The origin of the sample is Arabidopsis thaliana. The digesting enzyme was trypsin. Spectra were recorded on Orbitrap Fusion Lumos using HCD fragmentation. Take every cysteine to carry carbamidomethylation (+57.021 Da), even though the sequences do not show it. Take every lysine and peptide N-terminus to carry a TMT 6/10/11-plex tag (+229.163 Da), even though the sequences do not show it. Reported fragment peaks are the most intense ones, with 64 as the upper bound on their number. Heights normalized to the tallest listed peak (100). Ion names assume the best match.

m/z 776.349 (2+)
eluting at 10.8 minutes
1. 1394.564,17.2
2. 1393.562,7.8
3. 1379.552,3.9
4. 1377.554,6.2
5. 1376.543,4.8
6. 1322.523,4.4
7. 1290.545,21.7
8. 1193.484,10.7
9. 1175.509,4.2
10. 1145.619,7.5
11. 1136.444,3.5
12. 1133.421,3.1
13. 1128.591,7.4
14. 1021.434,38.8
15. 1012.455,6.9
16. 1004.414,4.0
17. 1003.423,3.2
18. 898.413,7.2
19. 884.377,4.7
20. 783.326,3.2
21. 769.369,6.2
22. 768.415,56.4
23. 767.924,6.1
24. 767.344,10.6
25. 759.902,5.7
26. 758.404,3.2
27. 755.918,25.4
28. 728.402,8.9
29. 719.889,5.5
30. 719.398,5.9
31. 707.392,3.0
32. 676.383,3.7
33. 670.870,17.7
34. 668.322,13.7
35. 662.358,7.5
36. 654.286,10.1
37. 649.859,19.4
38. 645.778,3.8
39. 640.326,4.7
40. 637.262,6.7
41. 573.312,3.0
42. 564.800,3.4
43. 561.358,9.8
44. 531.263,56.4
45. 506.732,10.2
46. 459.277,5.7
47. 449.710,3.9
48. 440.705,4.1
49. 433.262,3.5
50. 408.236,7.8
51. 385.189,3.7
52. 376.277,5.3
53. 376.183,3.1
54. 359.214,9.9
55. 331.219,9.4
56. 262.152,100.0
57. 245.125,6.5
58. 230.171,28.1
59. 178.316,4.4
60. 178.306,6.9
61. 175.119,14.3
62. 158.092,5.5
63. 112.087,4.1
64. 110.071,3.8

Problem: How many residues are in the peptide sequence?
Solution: Peptide length = 11 residues.

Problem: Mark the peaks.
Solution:
y1: 175.119
y2: 262.152
y5: 654.286
y6: 783.326
y7: 884.377
y8: 1021.434
y10: 1193.484
b1: 359.214
b3: 531.263
b4: 668.322
b5: 769.369
b5^2: 385.189
b6: 898.413
b6^2: 449.710
b7: 1012.455
b7^2: 506.732
b8: 1175.509
b9: 1290.545
b9^2: 645.778
y1-NH3: 158.092
y2-NH3: 245.125
y5-NH3: 637.262
y8-H2O: 1003.423
y8-NH3: 1004.414
b5-H2O^2: 376.183
b6-H2O^2: 440.705
a1: 331.219
a4: 640.326
precursor-H2O^2: 767.344
Imm-H: 110.071
Imm-R-NH3: 112.087
tag ion: 230.171

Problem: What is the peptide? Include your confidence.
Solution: EGDHTENYDSR
Confidence: high, 99%

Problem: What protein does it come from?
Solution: Auxilin-related protein 1 (AUXI1, Q9SU08), residues 490 to 500; it is shared, with other genes numbering 9.

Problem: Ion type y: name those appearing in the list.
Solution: y1, y2, y5, y6, y7, y8 and y10.

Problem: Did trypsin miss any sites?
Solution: No missed cleavages.